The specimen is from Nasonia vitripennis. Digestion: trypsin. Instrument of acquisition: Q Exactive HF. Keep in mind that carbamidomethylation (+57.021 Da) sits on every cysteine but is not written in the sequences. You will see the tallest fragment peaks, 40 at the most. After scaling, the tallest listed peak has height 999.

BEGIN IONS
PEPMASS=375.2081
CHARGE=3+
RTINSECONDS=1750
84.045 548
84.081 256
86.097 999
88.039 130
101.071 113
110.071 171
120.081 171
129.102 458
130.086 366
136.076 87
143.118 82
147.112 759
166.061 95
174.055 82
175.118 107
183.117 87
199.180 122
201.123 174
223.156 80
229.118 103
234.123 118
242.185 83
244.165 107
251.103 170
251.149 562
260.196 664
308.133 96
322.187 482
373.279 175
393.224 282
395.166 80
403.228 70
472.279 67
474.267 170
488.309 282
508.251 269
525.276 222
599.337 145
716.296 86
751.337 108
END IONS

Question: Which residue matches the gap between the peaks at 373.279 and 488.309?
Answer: Subtraction gives 115.030, which matches the residue mass of aspartate (D) (115.027).

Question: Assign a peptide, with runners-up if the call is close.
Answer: LHAADQDILK (confidence 0.99)

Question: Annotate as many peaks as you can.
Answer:
mz,ion
147.112,y1
260.196,y2
373.279,y3
488.309,y4
251.149,b2
322.187,b3
393.224,b4
508.251,b5
751.337,b7
129.102,y1-18
130.086,y1-17
242.185,y2-18
599.337,y5-17
223.156,a2
201.123,DI-28 internal
229.118,DI internal
395.166,HAAD internal
84.045,immonium Q-17
84.081,immonium K-17
86.097,immonium L/I
88.039,immonium D
101.071,immonium Q
110.071,immonium H